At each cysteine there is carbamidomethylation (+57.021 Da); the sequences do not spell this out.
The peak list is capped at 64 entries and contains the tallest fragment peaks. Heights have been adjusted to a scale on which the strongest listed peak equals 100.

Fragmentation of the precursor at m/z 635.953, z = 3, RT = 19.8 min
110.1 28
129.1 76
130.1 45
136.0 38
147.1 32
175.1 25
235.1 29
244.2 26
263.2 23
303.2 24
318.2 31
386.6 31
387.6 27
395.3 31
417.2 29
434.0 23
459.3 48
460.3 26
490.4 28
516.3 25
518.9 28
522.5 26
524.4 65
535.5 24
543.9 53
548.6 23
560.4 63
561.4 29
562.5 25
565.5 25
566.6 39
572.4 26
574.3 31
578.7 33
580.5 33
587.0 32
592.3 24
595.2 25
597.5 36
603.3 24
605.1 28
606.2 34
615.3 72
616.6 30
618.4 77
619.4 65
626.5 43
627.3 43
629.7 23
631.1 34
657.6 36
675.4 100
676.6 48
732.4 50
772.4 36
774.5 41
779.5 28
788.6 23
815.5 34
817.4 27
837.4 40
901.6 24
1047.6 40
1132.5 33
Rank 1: KQSN[Deamidated]DADGEGEVDTGVAGR
Assignment confidence: 0.70
Other contenders: KQ[Deamidated]SNDADGEGEVDTGVAGR, probability 0.20
Source protein: Transmembrane protein (TGME49_236890, S8G4Q4)
Protein's organism: Toxoplasma gondii
Precursor neutral mass: 1904.837 Da
Interpreted peaks (best match):
110.1 28 unknown
129.1 76 unknown
130.1 45 unknown
136.0 38 unknown
147.1 32 unknown
175.1 25 y1
235.1 29 unknown
244.2 26 unknown
263.2 23 unknown
303.2 24 y3
318.2 31 unknown
386.6 31 unknown
387.6 27 unknown
395.3 31 unknown
417.2 29 unknown
434.0 23 unknown
459.3 48 b4 or y5
460.3 26 unknown
490.4 28 unknown
516.3 25 unknown
518.9 28 unknown
522.5 26 unknown
524.4 65 unknown
535.5 24 unknown
543.9 53 unknown
548.6 23 unknown
560.4 63 y6
561.4 29 y6 isotope
562.5 25 unknown
565.5 25 unknown
566.6 39 b11 2+
572.4 26 unknown
574.3 31 b5
578.7 33 unknown
580.5 33 unknown
587.0 32 unknown
592.3 24 unknown
595.2 25 unknown
597.5 36 unknown
603.3 24 unknown
605.1 28 unknown
606.2 34 unknown
615.3 72 unknown
616.6 30 b12 2+
618.4 77 unknown
619.4 65 unknown
626.5 43 unknown
627.3 43 b6-H2O
629.7 23 unknown
631.1 34 unknown
657.6 36 unknown
675.4 100 y7
676.6 48 y7 isotope
732.4 50 unknown
772.4 36 unknown
774.5 41 y8
779.5 28 unknown
788.6 23 unknown
815.5 34 unknown
817.4 27 b8
837.4 40 unknown
901.6 24 unknown
1047.6 40 unknown
1132.5 33 b11

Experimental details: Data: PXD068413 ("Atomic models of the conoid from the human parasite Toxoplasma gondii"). The sample was obtained from Toxoplasma gondii. Proteins were cut into peptides with trypsin. The measurements were made on Orbitrap Eclipse. Low-resolution MS/MS; allow 0.5 m/z on fragment masses.